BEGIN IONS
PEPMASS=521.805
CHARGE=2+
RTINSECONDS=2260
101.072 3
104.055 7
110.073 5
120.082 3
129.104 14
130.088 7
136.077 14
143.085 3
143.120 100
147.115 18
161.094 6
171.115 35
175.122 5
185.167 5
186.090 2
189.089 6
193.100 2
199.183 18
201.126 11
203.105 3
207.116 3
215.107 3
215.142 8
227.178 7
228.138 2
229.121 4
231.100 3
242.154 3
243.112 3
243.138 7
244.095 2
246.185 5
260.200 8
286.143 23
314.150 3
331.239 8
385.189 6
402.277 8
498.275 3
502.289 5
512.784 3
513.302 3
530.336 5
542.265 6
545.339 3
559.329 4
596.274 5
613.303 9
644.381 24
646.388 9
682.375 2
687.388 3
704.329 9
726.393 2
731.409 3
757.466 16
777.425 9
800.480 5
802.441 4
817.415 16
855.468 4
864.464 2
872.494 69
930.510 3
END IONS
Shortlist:
1. AVDLNQAAIK	99%
Modified residues: none
Theoretical neutral mass: 1041.5819 Da
Bonds covered: 8 of 9
Protein: Cupin type-2 domain-containing protein (C122C_0152, A0ABP2B971)
Residues: 17-26
Protein's organism: Leuconostoc gasicomitatum
Observed mass: 1041.595 Da
Stretches of unproven order: A1-V2
Assigned peaks:
143.120	a_2
872.494	y_8
171.115	b_2
644.381	y_6
286.143	b_3
147.115	y_1
757.466	y_7
129.104	y_1-18
201.126	int DL-28
260.200	y_2
402.277	y_4
331.239	y_3
130.088	y_1-17
385.189	int NQAA
530.336	y_5
855.468	y_8-17
229.121	int DL
143.085	int AA
215.107	int VD
314.150	int NQA
101.072	imm(Q)
243.112	int NQ
228.138	int LN

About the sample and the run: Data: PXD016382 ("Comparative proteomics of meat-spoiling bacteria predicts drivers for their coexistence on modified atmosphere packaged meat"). The sample: material: bacterial cells; medium: meat simulation medium; time: exponential growth phase. Proteolysis was carried out with trypsin. Tandem mass spectra were obtained on Q Exactive HF-X by means of HCD fragmentation.